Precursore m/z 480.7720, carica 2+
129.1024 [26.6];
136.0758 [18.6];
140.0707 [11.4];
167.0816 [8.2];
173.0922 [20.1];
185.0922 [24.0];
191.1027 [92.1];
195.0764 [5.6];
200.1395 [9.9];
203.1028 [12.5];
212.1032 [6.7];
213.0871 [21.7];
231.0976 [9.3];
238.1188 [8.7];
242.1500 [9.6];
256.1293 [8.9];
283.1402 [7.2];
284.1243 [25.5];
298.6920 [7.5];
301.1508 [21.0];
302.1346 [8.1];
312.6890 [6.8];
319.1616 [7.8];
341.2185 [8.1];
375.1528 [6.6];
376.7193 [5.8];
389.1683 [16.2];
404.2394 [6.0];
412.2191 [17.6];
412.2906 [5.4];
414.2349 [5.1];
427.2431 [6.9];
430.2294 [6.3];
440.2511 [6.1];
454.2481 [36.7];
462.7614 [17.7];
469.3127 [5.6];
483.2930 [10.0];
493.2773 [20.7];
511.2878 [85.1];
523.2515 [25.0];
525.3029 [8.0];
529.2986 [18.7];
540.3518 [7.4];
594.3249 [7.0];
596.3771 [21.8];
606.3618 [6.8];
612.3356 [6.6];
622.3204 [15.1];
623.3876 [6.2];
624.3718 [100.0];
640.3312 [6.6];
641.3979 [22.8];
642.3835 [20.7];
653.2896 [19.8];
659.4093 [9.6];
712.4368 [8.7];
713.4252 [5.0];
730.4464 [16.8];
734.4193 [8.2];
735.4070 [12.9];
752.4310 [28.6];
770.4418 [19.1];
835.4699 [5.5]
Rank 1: ETAKVIQTA
ID confidence: 99%
Close rivals: none in contention
Modified residues: none; Molecular formula: C41H73N11O15; Precursor mass error: +0.7 ppm; Precursor neutral mass: 959.529 Da
Annotated peaks:
191.1027 y_2
319.1616 y_3
659.4093 y_6
730.4464 y_7
231.0976 b_2
302.1346 b_3
430.2294 b_4
529.2986 b_5
642.3835 b_6
770.4418 b_7
173.0922 y_2-H2O
301.1508 y_3-H2O
414.2349 y_4-H2O
641.3979 y_6-H2O
712.4368 y_7-H2O
713.4252 y_7-NH3
213.0871 b_2-H2O
284.1243 b_3-H2O
412.2191 b_4-H2O
511.2878 b_5-H2O
624.3718 b_6-H2O
312.6890 b_6-H2O(2+)
752.4310 b_7-H2O
376.7193 b_7-H2O(2+)
427.2431 b_8-H2O(2+)
203.1028 a_2
200.1395 int. AK
242.1500 int. IQ
341.2185 int. VIQ
412.2906 int. AKVI
469.3127 int. KVIQ

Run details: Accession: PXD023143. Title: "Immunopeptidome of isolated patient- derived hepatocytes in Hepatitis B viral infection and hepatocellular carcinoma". Sample origin: Homo sapiens. Sample conditions: extract: HLA-I bound peptides (immunoprecipitation). Sample preparation did not include digestion with a protease. Fragmentation: HCD; instrument: Orbitrap Fusion Lumos.